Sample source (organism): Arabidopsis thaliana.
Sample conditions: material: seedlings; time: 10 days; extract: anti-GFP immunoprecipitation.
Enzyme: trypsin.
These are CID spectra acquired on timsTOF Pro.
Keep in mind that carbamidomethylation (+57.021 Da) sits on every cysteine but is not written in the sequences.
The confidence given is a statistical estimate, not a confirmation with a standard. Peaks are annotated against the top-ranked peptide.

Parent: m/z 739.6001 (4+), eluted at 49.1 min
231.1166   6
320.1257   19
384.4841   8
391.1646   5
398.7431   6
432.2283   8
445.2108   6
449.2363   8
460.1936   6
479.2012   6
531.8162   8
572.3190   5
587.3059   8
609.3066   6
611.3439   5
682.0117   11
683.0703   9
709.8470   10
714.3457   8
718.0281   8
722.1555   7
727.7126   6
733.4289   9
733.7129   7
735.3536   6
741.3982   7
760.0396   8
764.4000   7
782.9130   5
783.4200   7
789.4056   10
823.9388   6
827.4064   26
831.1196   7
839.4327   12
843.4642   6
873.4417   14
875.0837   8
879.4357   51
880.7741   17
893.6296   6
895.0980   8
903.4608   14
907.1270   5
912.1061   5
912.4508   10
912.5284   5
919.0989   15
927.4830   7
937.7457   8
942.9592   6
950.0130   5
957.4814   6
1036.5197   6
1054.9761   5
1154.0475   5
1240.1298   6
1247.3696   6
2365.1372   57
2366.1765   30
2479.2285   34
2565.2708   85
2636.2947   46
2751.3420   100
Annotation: b3 at 320.1257 | b4 at 391.1646 | b5-H2O at 460.1936 | precursor-NH3++++ at 735.3536 | y19+++ at 760.0396 | b16-NH3++ at 873.4417 | y23+++ at 879.4357 | y15++ at 903.4608 | y20 at 2365.1372 | y22 at 2565.2708 | y23 at 2636.2947 | y24 at 2751.3420
Peptide: GFDASLSEDDIKNTLREHFSSCGEIK (prob. 60%); alternatively something unlisted (prob. 40%)
Neutral mass: 2954.371 Da